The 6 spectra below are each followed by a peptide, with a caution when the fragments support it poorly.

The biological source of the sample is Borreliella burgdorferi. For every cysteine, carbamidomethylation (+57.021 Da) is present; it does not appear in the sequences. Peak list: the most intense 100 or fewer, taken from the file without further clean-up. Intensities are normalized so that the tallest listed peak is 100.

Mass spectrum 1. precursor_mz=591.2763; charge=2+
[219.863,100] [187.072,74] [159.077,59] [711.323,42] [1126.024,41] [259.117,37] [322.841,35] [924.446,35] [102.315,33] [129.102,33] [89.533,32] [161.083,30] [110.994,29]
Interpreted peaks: no assignments
Potential peptides: unidentified

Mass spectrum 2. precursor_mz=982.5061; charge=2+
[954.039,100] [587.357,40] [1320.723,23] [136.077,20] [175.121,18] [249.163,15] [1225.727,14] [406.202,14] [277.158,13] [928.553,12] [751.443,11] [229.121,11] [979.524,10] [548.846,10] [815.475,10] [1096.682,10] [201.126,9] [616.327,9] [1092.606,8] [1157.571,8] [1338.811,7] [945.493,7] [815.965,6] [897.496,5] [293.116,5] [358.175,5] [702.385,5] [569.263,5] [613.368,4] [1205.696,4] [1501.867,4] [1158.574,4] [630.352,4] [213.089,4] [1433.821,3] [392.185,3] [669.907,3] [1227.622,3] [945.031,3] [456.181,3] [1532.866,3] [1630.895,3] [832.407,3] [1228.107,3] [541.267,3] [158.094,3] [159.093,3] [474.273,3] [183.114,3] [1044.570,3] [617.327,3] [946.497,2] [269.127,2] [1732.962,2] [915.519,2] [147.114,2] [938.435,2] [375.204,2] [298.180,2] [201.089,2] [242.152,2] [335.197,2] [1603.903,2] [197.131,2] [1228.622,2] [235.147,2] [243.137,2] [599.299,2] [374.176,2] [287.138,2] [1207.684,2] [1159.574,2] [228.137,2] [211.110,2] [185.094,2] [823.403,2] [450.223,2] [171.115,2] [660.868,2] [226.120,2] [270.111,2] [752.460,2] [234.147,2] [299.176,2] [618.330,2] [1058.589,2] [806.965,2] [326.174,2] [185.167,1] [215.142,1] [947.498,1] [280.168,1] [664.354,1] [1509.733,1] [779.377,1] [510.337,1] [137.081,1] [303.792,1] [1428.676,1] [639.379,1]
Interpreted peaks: 147.11 [y1 +K] | 375.20 [b3 +(ac)-FGK] | 474.27 [b4 +V] | 587.36 [b5 +I] | 702.39 [b6 +D] | 815.48 [b7 +L] | 928.55 [b8 +I] | 358.18 [b3-NH3] | 1058.59 [b9-NH3]
Potential peptides:
  (ac)-FGKVIDLIFFET(ph)IDGK (confidence 0.99)
Chemical formula: C91H139N18O28P

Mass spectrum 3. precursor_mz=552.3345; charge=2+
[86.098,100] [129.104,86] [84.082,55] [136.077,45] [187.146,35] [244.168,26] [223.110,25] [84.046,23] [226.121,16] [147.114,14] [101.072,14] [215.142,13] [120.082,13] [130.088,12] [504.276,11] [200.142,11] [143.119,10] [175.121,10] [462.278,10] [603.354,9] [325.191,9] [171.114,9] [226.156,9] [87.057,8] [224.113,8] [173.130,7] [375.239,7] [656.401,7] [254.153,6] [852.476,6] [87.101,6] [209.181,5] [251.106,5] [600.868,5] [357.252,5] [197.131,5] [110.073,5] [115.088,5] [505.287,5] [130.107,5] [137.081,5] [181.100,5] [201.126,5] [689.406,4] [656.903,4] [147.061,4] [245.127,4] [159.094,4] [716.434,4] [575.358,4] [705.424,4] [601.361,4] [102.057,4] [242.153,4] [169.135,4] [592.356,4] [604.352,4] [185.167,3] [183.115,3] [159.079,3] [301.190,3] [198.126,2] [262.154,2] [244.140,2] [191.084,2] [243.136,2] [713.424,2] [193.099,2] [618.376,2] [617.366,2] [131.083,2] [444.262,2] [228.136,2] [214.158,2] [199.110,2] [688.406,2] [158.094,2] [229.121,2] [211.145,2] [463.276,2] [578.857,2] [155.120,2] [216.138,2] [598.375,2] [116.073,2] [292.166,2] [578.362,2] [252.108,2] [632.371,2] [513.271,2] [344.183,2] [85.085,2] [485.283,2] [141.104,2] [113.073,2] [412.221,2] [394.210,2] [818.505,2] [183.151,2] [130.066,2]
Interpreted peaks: 147.11 [y1 +K] | 244.17 [y2 +P] | 301.19 [y3 +G] | 292.17 [b2 +KY] | 462.28 [b4 +AV] | 689.41 [b6 +NI] | 129.10 [y1-H2O] | 130.09 [y1-NH3] | 226.16 [y2-H2O] | 444.26 [b4-H2O] | 84.08 [K-NH3 immonium] | 86.10 [L/I immonium] | 87.06 [N immonium] | 136.08 [Y immonium] | 85.09 [K-NH3 immonium 13C] | 87.10 [L/I immonium 13C] | 130.11 [y1-H2O 13C] | 137.08 [Y immonium 13C] | 463.28 [b4 13C]
Potential peptides:
  KYAVNILGPK via the M+1 peak (confidence 0.80)
  KYAVN(deam)ILGPK (confidence 0.10)
The extra dalton could be deamidation or an isotope peak.

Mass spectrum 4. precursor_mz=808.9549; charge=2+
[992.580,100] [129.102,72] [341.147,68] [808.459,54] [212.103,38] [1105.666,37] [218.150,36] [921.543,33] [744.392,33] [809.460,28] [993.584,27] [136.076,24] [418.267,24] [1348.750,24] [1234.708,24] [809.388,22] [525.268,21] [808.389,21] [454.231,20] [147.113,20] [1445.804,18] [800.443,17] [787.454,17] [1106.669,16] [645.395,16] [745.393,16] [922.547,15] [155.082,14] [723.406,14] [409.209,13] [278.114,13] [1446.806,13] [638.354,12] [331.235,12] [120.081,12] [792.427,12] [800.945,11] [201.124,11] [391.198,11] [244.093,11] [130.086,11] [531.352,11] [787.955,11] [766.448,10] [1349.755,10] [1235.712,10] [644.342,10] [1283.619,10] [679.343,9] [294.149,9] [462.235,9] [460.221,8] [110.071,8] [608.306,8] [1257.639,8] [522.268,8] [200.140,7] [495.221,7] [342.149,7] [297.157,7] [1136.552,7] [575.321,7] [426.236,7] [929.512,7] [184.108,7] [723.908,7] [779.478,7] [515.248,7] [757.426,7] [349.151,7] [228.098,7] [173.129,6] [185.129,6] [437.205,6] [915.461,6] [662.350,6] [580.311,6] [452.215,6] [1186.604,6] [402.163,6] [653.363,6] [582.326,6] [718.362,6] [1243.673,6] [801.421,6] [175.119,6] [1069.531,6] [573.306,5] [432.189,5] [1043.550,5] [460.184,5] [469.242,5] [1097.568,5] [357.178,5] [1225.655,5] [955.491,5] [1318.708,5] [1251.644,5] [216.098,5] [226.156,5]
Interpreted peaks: no assignments
Potential peptides: unknown

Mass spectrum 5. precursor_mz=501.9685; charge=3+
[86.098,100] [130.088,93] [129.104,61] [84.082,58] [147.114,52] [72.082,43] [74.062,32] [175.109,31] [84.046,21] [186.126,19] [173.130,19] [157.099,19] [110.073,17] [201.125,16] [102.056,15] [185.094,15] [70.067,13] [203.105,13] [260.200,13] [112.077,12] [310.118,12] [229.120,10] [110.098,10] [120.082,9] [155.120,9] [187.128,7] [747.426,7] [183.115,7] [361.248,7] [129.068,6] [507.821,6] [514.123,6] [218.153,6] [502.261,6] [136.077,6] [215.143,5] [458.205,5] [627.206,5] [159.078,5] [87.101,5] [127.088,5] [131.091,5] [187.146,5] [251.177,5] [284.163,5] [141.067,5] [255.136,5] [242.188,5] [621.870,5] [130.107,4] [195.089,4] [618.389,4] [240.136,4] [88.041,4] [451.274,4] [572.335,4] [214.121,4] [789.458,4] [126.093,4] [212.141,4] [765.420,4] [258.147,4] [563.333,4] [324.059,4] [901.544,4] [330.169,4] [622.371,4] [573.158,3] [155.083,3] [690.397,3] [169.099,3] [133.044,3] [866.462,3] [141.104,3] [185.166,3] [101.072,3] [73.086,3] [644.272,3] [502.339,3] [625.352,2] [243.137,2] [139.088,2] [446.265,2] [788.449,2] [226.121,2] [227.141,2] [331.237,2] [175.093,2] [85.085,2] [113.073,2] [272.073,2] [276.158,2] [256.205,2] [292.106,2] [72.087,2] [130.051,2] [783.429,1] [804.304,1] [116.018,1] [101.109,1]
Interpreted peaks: no assignments
Potential peptides: unknown

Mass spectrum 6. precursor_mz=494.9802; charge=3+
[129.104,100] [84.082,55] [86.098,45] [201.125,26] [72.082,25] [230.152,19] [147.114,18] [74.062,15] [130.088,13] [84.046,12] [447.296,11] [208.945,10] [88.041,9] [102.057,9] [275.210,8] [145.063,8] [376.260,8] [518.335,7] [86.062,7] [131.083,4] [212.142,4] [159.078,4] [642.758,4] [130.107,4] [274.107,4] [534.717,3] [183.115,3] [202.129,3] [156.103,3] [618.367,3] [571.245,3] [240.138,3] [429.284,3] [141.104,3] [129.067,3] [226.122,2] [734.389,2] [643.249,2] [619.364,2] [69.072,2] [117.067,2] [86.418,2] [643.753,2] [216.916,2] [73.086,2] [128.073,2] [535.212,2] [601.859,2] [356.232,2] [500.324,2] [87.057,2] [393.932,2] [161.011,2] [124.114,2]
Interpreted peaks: no assignments
Potential peptides: not identified